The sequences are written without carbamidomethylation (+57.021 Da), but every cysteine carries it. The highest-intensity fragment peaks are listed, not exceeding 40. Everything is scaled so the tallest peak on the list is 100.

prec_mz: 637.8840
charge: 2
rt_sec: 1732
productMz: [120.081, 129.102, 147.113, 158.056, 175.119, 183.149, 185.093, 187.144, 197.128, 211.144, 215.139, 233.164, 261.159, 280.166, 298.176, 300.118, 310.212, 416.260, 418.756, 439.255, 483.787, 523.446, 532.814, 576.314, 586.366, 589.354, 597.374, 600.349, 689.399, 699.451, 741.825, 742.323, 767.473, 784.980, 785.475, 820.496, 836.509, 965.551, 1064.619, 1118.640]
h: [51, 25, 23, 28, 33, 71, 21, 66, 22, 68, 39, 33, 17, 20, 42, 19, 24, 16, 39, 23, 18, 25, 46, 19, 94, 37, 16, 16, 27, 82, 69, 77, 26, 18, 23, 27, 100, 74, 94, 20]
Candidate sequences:
  PIVEHLGLQIR | secure
Modifications: none | Formula: C58H99N17O15 | Monoisotopic mass: 1273.7507 Da | Precursor error: +2.2 ppm | Matched intensity: 53% | Backbone bonds with an ion: 8 of 10 | Observed mass: 1273.753 Da
Peak assignments:
mz,ion
175.119,y(1)
183.149,a(2)
211.144,b(2)
310.212,b(3)
416.260,y(3)
418.756,y(7)++
439.255,b(4)
532.814,y(9)++
576.314,b(5)
586.366,y(5)
589.354,y(10)++
689.399,b(6)
699.451,y(6)
836.509,y(7)
965.551,y(8)
1064.619,y(9)

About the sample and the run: Organism of origin: Homo sapiens. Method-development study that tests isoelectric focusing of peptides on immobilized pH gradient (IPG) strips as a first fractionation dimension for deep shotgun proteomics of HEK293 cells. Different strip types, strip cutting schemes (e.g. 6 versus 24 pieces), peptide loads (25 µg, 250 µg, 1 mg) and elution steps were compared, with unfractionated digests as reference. Experimental condition: run type: fraction series; strain: HEK293; material: cells; fraction: 15. Acquired with HCD fragmentation.